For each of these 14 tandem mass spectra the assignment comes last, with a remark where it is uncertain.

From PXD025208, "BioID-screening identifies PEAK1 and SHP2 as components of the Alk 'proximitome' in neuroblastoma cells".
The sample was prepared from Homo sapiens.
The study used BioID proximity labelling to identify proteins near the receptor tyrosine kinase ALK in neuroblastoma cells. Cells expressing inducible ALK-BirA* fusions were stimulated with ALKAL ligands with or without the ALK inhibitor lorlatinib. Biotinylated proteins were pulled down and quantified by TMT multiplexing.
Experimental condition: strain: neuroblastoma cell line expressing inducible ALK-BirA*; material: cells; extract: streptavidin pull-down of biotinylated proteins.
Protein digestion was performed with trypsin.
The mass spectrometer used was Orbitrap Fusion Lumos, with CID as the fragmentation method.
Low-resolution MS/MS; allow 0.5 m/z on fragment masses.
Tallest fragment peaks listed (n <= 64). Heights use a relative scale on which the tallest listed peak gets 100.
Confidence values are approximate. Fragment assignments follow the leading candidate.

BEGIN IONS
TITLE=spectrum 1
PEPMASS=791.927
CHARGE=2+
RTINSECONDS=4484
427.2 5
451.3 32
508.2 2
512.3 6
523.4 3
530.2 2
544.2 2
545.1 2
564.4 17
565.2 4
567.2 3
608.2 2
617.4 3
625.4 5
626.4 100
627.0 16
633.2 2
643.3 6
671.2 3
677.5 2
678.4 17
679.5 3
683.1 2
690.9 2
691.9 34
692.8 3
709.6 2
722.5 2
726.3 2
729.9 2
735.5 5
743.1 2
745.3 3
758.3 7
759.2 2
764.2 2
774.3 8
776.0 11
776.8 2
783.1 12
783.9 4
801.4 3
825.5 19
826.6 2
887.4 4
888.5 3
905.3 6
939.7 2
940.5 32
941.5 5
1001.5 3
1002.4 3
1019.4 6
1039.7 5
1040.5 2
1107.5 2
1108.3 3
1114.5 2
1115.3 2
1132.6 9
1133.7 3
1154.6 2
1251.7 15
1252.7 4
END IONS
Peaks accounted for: 451.3 y1, 544.2 b5, 564.4 y2, 625.4 b6-H2O, 626.4 y8++, 643.3 b6, 678.4 y3, 679.5 y3 13C, 691.9 y9++, 735.5 y10++, 758.3 b7, 759.2 b7 13C, 783.1 precursor-H2O++, 825.5 y4, 826.6 y4 13C, 887.4 b8-H2O, 888.5 b8-H2O 13C, 905.3 b8, 940.5 y5, 941.5 y5 13C, 1001.5 b9-H2O, 1019.4 b9, 1039.7 y6, 1040.5 y6 13C, 1114.5 b10-H2O, 1132.6 b10, 1133.7 b10 13C, 1154.6 y7, 1251.7 y8, 1252.7 y8 13C
Putative peptide: ISMPDVDFNLK[+304.2071] - near certain
PTMs: a TMTpro tag on K11 | Monoisotopic mass: 1581.8397 Da | Cleavages seen: 10 of 10 | Stretches of unproven order: none

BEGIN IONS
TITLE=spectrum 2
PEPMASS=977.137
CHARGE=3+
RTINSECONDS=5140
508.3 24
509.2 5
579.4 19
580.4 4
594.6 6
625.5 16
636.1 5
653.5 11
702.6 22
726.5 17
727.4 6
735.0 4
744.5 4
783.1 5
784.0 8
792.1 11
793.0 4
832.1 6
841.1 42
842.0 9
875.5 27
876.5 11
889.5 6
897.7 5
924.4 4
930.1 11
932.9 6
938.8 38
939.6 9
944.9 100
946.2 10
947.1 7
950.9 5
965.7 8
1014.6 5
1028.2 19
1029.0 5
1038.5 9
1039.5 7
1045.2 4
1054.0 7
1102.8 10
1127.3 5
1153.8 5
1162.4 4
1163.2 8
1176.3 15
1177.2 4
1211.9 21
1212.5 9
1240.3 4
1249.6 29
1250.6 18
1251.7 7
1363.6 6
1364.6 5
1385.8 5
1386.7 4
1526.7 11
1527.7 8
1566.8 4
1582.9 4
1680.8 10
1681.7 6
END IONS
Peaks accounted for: 508.3 y2, 509.2 y2 13C, 579.4 y3, 580.4 y3 13C, 594.6 b7++, 625.5 y8++, 653.5 b9-H3PO4++, 702.6 b9++, 726.5 y4, 727.4 y4 13C, 735.0 b10-H3PO4++, 744.5 b4-H3PO4, 784.0 b10++, 792.1 b11-H3PO4++, 841.1 b11++, 875.5 y5, 876.5 y5 13C, 889.5 b12++, 897.7 b13-H3PO4++, 944.9 precursor-H3PO4+++, 946.2 b13++, 1028.2 b14++, 1038.5 y6, 1102.8 b15++, 1127.3 b16-H3PO4++, 1176.3 b16++, 1211.9 b17++, 1240.3 b18++, 1249.6 y8, 1250.6 y8 13C, 1363.6 y9, 1364.6 y9 13C, 1526.7 y10, 1527.7 y10 13C, 1566.8 b10, 1582.9 b11-H3PO4, 1680.8 b11, 1681.7 b11 13C
Putative peptide: [+304.2071]-LRTS[+79.9663]TIMTDYNPNYC[+45.9877]FAGK[+304.2071] - toss-up or [+304.2071]-LRTST[+79.9663]IMTDYNPNYC[+45.9877]FAGK[+304.2071] - long shot or [+304.2071]-LRT[+79.9663]STIMTDYNPNYC[+45.9877]FAGK[+304.2071] - long shot or [+304.2071]-LRTSTIMT[+79.9663]DYNPNYC[+45.9877]FAGK[+304.2071] - long shot

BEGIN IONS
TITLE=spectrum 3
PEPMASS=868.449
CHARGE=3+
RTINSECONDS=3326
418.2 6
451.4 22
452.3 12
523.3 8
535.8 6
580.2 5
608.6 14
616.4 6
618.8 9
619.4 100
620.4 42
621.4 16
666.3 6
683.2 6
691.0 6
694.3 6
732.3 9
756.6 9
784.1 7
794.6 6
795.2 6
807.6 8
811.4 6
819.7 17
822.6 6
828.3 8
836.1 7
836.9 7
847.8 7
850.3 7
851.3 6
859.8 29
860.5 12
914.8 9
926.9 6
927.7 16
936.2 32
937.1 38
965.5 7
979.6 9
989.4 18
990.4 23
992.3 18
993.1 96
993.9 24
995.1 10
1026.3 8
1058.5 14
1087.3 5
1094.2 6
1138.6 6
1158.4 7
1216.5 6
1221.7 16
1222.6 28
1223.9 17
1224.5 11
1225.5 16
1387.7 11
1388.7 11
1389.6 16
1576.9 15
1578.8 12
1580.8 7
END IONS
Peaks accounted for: 418.2 b1, 451.4 y1, 608.6 y9++, 619.4 y3, 620.4 y3 13C, 666.3 y10++, 732.3 y4, 807.6 y13++, 936.2 b15++, 989.4 b6, 992.3 b16++, 1387.7 y11 or b10
Putative peptide: [+304.2071]-IASSYYPEGDGDSSHLPAK[+304.2071] picked at isotope +1 - near certain
PTMs: a TMTpro tag on the N-terminus and a TMTpro tag on K19 | Monoisotopic mass: 2601.3208 Da | Cleavages seen: 7 of 18 | Stretches of unproven order: A2-Y6, P7-G9, G11-H15, P17-A18

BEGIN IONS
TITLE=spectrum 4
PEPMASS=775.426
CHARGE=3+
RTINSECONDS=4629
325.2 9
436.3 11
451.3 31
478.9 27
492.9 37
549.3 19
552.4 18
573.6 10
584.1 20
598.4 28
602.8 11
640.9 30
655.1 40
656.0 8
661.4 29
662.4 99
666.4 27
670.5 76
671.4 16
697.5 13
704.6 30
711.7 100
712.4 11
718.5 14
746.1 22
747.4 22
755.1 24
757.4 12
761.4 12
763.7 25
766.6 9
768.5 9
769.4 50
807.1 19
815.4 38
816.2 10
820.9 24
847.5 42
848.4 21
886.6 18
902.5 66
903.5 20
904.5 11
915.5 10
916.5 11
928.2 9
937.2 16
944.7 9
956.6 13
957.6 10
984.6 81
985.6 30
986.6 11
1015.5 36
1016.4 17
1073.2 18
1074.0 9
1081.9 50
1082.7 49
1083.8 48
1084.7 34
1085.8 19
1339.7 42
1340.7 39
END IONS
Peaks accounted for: 436.3 b1, 451.3 y1, 492.9 b6++ or y10+++, 549.3 b2, 552.4 y2, 598.4 b8++, 655.1 b9++, 661.4 y9-H2O++, 662.4 b3, 666.4 y3, 670.5 y9++, 711.7 b10++, 746.1 b11-H2O++, 755.1 b11++, 769.4 precursor-H2O+++, 815.4 y4, 847.5 b5, 848.4 b5 13C, 886.6 b13++, 902.5 y5, 903.5 y5 13C, 937.2 b14++, 944.7 y14++, 956.6 a6, 984.6 b6, 985.6 b6 13C, 1015.5 y6, 1016.4 y6 13C, 1339.7 y9, 1340.7 y9 13C
Putative peptide: [+304.2071]-MLLNAHPNLLSC[+45.9877]NTK[+304.2071] picked at isotope +1 - near certain
PTMs: a TMTpro tag on the N-terminus, methylthio (MMTS) blocking on C12 and a TMTpro tag on K15 | Monoisotopic mass: 2322.2507 Da | Cleavages seen: 12 of 14 | Stretches of unproven order: N4-A5, P7-N8

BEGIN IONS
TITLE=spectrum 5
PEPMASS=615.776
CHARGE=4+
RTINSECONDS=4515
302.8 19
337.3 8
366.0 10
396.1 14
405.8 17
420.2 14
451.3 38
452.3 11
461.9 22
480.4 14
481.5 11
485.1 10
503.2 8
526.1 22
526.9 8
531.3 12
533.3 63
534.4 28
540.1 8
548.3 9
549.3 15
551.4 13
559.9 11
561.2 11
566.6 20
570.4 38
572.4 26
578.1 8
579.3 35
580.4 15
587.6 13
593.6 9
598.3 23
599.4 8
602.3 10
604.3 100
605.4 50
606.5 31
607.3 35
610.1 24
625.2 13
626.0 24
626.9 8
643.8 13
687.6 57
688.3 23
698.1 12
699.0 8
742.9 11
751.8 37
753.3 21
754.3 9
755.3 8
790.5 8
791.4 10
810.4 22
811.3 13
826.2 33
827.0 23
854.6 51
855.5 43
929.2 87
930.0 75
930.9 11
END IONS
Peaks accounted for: 420.2 b1, 533.3 b2, 534.4 b2 13C, 549.3 y8++, 572.4 y4, 604.3 b3, 605.4 b3 13C, 626.0 b8++, 687.6 y10++, 751.8 y11++, 753.3 b4, 754.3 b4 13C, 810.4 b5, 826.2 y12++, 854.6 y13++, 929.2 y14++
Putative peptide: [+304.2071]-DIAC[+45.9877]GC[+45.9877]QYLEENH[+15.9949]FIHR - likely or [+304.2071]-DIAC[+45.9877]GC[+45.9877]QYLEENHFIH[+15.9949]R - long shot

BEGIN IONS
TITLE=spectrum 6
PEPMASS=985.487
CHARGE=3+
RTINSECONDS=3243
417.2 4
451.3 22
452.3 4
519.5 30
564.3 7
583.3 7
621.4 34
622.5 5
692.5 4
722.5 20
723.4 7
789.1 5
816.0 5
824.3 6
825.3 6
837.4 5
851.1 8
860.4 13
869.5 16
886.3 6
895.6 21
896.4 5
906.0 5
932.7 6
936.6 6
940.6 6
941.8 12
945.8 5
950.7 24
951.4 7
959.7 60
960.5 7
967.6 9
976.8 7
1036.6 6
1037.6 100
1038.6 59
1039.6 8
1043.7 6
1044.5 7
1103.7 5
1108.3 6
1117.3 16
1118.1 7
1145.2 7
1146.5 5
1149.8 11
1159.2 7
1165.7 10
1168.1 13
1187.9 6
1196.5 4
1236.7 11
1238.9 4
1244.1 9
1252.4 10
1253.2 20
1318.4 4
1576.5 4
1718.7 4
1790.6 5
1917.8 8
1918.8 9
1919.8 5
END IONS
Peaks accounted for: 451.3 y1, 452.3 y1 13C, 519.5 y7++, 564.3 y2, 583.3 y8++, 621.4 y3, 622.5 y3 13C, 722.5 y4, 723.4 y4 13C, 851.1 b19-H2O++, 869.5 y5, 886.3 b20-H2O++, 895.6 b20++, 906.0 y16++, 940.6 y6, 950.7 b21-H2O++ or b21-NH3++, 959.7 b21++, 1037.6 y7, 1038.6 y7 13C, 1043.7 b23++, 1117.3 b24++, 1145.2 y21++, 1165.7 y8, 1196.5 b26++, 1236.7 y9, 1244.1 b27-NH3++ or b27-H2O++, 1252.4 b27++, 1576.5 b17, 1718.7 b19, 1917.8 b21, 1918.8 b21 13C
Putative peptide: VVHASGDASYSAGDSGDAAAQPAFTGIK[+304.2071] - very likely
PTMs: a TMTpro tag on K28 | Monoisotopic mass: 2953.4378 Da | Cleavages seen: 12 of 27 | Stretches of unproven order: V1-D7, A8-A12, G13-D17

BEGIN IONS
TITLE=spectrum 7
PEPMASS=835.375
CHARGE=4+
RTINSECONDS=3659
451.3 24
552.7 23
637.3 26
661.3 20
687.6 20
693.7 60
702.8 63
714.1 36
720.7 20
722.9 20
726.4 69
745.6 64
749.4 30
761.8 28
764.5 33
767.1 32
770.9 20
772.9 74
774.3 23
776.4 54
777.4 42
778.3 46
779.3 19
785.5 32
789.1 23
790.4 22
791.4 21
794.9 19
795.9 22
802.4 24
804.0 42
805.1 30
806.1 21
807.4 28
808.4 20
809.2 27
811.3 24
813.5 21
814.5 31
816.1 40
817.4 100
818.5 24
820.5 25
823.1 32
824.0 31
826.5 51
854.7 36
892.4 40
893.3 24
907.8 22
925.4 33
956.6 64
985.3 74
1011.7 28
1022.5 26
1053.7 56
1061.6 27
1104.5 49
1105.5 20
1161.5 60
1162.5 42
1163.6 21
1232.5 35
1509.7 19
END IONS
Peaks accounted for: 552.7 y9++, 661.3 b4, 702.8 b16+++, 714.1 y13++, 726.4 b17+++, 745.6 b18+++, 749.4 b11++ or y19+++, 772.9 y20+++, 776.4 b5, 777.4 y6, 778.3 y14++, 811.3 y21+++, 816.1 b20+++, 854.7 b21+++ or y22+++, 892.4 y7, 893.3 y7 13C, 956.6 b14++, 985.3 b15++ or y17++, 1011.7 b25+++, 1022.5 b7, 1053.7 b16++, 1104.5 y9, 1105.5 y9 13C, 1161.5 y10, 1162.5 y10 13C, 1232.5 y11
Putative peptide: [+304.2071]-EGGIDMDAFQEREEGHAGPDDNEEVMR picked at isotope +1 - near certain
PTMs: a TMTpro tag on the N-terminus | Monoisotopic mass: 3336.4584 Da | Cleavages seen: 12 of 26 | Stretches of unproven order: E1-I4, A8-E13, G15-H16, P19-D20, N22-V25, M26-R27

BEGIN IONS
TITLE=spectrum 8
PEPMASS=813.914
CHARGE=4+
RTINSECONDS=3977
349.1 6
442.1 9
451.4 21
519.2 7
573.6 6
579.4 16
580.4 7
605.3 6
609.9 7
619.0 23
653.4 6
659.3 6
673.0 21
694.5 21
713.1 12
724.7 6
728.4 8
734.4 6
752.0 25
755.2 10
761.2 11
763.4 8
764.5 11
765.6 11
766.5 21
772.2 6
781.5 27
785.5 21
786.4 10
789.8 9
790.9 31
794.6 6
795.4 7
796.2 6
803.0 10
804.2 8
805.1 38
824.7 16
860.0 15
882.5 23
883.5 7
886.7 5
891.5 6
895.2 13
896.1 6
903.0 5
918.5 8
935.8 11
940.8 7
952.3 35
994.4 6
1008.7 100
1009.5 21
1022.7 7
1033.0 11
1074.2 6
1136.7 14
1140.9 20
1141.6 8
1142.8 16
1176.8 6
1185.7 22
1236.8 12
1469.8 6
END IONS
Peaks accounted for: 442.1 y5++, 451.4 y1, 579.4 y2, 580.4 y2 13C, 619.0 y9++, 694.5 y3, 764.5 y4-NH3, 781.5 y4, 803.0 b12++, 824.7 y13++, 882.5 y5, 883.5 y5 13C, 895.2 b14++, 952.3 b15++, 1008.7 b16++, 1176.8 b20-H2O++, 1185.7 b20++
Putative peptide: [+304.2071]-LVC[+45.9877]SGENDNHGQIANLPSAVTSDQK[+304.2071] picked at isotope +1 - likely or [+304.2071]-LVC[+45.9877]SGENDN[+0.9840]HGQIANLPSAVTSDQK[+304.2071] - long shot or [+304.2071]-LVC[+45.9877]SGEN[+0.9840]DNHGQIANLPSAVTSDQK[+304.2071] - long shot

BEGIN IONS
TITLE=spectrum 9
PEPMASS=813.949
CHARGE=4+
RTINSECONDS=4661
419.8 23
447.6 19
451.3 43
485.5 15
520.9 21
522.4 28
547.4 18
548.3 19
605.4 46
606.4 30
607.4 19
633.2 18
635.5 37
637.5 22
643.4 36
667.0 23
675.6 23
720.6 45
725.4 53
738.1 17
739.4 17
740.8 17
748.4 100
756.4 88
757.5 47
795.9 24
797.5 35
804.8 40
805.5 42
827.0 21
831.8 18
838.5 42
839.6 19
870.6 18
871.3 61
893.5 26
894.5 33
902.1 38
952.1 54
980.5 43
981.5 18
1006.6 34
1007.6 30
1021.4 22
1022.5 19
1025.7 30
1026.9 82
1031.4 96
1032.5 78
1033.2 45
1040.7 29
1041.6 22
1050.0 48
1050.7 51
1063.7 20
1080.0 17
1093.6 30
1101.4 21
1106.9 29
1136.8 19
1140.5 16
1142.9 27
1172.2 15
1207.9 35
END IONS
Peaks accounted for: 547.4 y9++, 633.2 y13+++, 643.4 y5, 675.6 y11++, 725.4 b3, 738.1 y16+++, 739.4 y6-NH3, 756.4 y6, 757.5 y6 13C, 805.5 y18+++, 838.5 b4, 839.6 b4 13C, 893.5 y7, 894.5 b10++, 952.1 b11++, 980.5 y8, 981.5 y8 13C, 1006.6 y14++, 1026.9 b21+++, 1040.7 b6, 1041.6 b6 13C, 1050.0 y15++, 1080.0 b13++, 1093.6 y9, 1106.9 y16++, 1136.8 b14++, 1207.9 y18++
Putative peptide: [+304.2071]-EQYLMAISDK[+304.2071]DQQLSHLQNLIR picked at isotope +1 - near certain
PTMs: a TMTpro tag on the N-terminus and a TMTpro tag on K10 | Monoisotopic mass: 3250.7629 Da | Cleavages seen: 14 of 21 | Stretches of unproven order: E1-Y3, M5-A6, Q18-I21

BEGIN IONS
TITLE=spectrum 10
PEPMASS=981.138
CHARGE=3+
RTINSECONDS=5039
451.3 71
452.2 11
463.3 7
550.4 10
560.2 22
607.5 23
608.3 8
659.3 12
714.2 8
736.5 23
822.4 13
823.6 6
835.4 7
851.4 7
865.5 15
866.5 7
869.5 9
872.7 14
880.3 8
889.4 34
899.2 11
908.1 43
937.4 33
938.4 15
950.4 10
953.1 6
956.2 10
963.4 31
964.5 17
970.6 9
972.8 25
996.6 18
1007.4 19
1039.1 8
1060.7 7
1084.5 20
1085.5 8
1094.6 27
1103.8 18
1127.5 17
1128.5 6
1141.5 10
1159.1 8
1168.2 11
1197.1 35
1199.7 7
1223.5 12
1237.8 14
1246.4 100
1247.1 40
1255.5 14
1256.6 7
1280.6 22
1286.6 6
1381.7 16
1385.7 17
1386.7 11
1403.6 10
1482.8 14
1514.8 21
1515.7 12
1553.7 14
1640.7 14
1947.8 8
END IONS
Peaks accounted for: 451.3 y1, 452.2 y1 13C, 550.4 y2, 607.5 y3, 714.2 y11++, 736.5 y4, 865.5 y5, 866.5 y5 13C, 872.7 b14++, 899.2 b15-H2O++, 908.1 b15++, 937.4 b6, 938.4 b6 13C, 996.6 y6, 1039.1 b17++, 1084.5 b7, 1085.5 b7 13C, 1094.6 b18-H2O++, 1103.8 b18++, 1127.5 y7, 1128.5 y7 13C, 1159.1 b19-H2O++, 1168.2 b19++, 1199.7 b8, 1246.4 b21++, 1255.5 y9, 1256.6 y9 13C, 1286.6 b9, 1385.7 b10, 1386.7 b10 13C, 1514.8 b11, 1515.7 b11 13C, 1553.7 b12-H2O
Putative peptide: [+304.2071]-N[+0.9840]SESTLFDSVEGDGAMMEEGVK[+304.2071] - very likely
PTMs: a TMTpro tag on the N-terminus, deamidation on N1 and a TMTpro tag on K22 | Monoisotopic mass: 2940.3866 Da | Cleavages seen: 15 of 21 | Stretches of unproven order: N1-L6, G12-D13

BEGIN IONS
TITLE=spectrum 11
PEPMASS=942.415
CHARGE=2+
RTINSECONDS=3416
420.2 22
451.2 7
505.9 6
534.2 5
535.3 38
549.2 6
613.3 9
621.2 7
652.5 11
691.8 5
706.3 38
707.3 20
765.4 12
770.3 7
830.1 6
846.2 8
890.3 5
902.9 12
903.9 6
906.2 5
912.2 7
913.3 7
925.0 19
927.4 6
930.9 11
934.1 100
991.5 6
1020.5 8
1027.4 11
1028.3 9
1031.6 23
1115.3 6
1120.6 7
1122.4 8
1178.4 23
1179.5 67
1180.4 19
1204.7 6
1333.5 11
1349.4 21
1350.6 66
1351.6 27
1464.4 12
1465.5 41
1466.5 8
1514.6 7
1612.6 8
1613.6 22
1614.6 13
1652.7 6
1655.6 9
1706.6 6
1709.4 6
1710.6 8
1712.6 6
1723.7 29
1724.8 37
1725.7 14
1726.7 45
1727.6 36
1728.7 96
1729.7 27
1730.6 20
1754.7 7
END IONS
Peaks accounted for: 420.2 b1, 534.2 y4, 535.3 b2, 621.2 y5, 706.3 b4, 707.3 b4 13C, 770.3 y6, 846.2 b6-H2O, 1020.5 y8, 1027.4 b7, 1028.3 b7 13C, 1178.4 y10, 1333.5 b10-NH3, 1349.4 y12, 1350.6 b10, 1351.6 b10 13C, 1464.4 y13, 1612.6 b12
Putative peptide: [+304.2071]-DN[+0.9840]GNGTYSC[+45.9877]SYVPR - very likely or [+304.2071]-DNGN[+0.9840]GTYSC[+45.9877]SYVPR - long shot
PTMs: a TMTpro tag on the N-terminus, deamidation on N2 and methylthio (MMTS) blocking on C9 | Monoisotopic mass: 1882.8150 Da | Cleavages seen: 9 of 13 | Stretches of unproven order: G3-N4, G5-T6, Y11-V12, P13-R14

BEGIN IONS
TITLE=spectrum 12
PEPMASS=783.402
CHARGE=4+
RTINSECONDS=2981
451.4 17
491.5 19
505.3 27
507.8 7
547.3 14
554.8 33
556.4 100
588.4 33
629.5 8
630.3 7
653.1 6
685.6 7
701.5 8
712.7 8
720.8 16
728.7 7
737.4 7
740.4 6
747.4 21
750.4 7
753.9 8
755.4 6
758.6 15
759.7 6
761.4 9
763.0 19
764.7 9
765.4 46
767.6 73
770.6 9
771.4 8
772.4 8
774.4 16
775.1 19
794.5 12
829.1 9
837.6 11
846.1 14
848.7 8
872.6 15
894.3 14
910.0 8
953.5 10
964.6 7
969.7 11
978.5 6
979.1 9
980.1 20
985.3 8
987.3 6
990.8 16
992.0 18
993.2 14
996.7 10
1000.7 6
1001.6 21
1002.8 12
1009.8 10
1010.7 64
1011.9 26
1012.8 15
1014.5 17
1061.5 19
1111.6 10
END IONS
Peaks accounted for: 451.4 y1, 505.3 b8++, 507.8 y6++, 554.8 b9++, 556.4 y7++, 588.4 y2, 629.5 b4, 701.5 y3, 740.4 b5-H2O, 753.9 y17+++, 758.6 b5, 759.7 b5 13C, 764.7 y11++, 846.1 b14++, 872.6 b7, 910.0 b15++, 953.5 b16++, 996.7 y6-H2O, 1010.7 b17++, 1014.5 y6, 1061.5 y16++, 1111.6 y7
Putative peptide: [+304.2071]-GPAVEGGHVNM[+31.9898]AFSQSNPPSELHK[+304.2071] - very likely
PTMs: a TMTpro tag on the N-terminus, dioxidation on M11 and a TMTpro tag on K24 | Monoisotopic mass: 3129.5799 Da | Cleavages seen: 14 of 23 | Stretches of unproven order: G1-V4, N10-F13, P19-E21

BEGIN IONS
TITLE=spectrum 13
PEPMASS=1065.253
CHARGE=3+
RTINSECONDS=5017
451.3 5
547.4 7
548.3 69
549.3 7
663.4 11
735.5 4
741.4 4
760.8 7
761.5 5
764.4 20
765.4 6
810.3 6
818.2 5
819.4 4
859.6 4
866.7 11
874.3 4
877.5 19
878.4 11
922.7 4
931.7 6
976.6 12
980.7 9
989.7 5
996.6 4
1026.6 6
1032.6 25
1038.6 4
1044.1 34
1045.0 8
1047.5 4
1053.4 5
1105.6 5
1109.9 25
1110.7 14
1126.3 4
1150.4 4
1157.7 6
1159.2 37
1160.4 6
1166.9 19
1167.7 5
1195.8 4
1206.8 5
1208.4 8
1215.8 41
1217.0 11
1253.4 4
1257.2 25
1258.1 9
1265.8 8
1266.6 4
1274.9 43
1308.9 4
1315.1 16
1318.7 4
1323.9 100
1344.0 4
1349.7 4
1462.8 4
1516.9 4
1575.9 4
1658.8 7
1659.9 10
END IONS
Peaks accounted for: 451.3 y1, 548.3 y2, 549.3 y2 13C, 663.4 y3, 764.4 y4, 765.4 y4 13C, 859.6 y5-H2O, 866.7 b10++, 874.3 b11-H3PO4++, 877.5 y5, 878.4 y5 13C, 931.7 b12-H3PO4++, 976.6 y6, 980.7 b12++, 996.6 b13-H3PO4++, 1032.6 precursor-H3PO4+++, 1105.6 y7, 1109.9 b14++, 1159.2 b15++, 1166.9 b16-H3PO4++, 1215.8 b16++, 1257.2 b17-H2O++, 1274.9 b18-H3PO4++, 1315.1 b18-H2O++ or b18-NH3++, 1318.7 b6, 1323.9 b18++, 1349.7 y9, 1462.8 y10, 1575.9 y11
Putative peptide: [+304.2071]-K[+304.2071]VSVS[+79.9663]ESNVLLDEEVLTDPK[+304.2071] - toss-up or [+304.2071]-K[+304.2071]VS[+79.9663]VSESNVLLDEEVLTDPK[+304.2071] - toss-up or [+304.2071]-K[+304.2071]VSVSES[+79.9663]NVLLDEEVLTDPK[+304.2071] - long shot

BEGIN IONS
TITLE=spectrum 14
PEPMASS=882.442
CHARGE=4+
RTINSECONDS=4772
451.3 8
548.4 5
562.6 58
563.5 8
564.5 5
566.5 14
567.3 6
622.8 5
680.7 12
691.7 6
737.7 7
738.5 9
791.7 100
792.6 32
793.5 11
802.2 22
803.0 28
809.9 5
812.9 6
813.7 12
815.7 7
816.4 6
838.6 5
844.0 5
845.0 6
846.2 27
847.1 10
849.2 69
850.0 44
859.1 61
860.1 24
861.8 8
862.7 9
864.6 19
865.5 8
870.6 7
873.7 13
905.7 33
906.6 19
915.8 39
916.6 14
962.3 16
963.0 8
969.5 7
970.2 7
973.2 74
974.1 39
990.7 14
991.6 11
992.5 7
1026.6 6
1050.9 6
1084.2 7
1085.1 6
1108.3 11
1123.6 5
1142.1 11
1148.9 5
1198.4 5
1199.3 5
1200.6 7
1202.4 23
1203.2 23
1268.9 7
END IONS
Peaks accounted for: 451.3 y1, 548.4 y2, 562.6 y7++, 566.5 b8++, 622.8 b9++, 680.7 b10++, 791.7 y11++, 816.4 b5, 849.2 y12++, 859.1 b13++, 905.7 y13++, 915.8 b14++, 962.3 y14++, 973.2 b15++, 1084.2 y16++, 1123.6 y7, 1198.4 y18++, 1202.4 b19++
Putative peptide: [+304.2071]-VGHMSSVELDDELLDPDMDPPHPFPK[+304.2071] picked at isotope +1 - near certain
PTMs: a TMTpro tag on the N-terminus and a TMTpro tag on K26 | Monoisotopic mass: 3524.7453 Da | Cleavages seen: 11 of 25 | Stretches of unproven order: V1-S5, S6-E8, D11-E12, P16-D19, P20-F24